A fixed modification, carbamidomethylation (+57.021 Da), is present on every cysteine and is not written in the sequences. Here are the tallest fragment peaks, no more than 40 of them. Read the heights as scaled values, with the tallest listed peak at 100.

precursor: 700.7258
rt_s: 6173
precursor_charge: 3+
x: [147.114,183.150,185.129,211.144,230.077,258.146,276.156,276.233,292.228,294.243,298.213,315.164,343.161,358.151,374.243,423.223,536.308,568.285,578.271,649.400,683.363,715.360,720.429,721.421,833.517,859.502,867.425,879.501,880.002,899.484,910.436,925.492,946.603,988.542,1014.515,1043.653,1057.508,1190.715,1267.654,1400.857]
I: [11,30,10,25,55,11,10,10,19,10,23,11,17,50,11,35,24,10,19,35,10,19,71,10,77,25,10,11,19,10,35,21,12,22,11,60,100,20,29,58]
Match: (carb)-DAIYGHPLFPLLALIFEK (secure)
Modifications: carbamylation on the N-terminus
Chemical formula: C103H154N22O25
Error: +4.8 ppm
Protein match: Homeobox protein Meis1 (MEIS1, O00470)
Location: 76-93
Stretches of unproven order: D1-A2, Y4-H6, P7-L8
Fragment annotation: 147.114 = y1 | 183.150 = internal-PL-CO | 185.129 = internal-AI | 211.144 = internal-PL | 230.077 = b2 | 258.146 = y2-H2O | 276.156 = y2 | 298.213 = internal-LLA | 315.164 = a3 | 343.161 = b3 | 358.151 = internal-YGH | 374.243 = internal-LIF | 423.223 = y3 | 536.308 = y4 | 649.400 = y5 | 720.429 = y6 | 833.517 = y7 | 879.501 = y15^2+ | 880.002 = y15^2+ isotope | 910.436 = b8 | 946.603 = y8 | 1043.653 = y9 | 1057.508 = b9 | 1190.715 = y10 | 1267.654 = b11 | 1400.857 = y12

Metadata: The sample was taken from Homo sapiens. Recorded for this sample: strain: U2OS; treatment: hydroxyurea; time: 24 h; extract: His10-SUMO-2 conjugate purification (denaturing). The protease used was trypsin. The spectra were recorded with HCD fragmentation.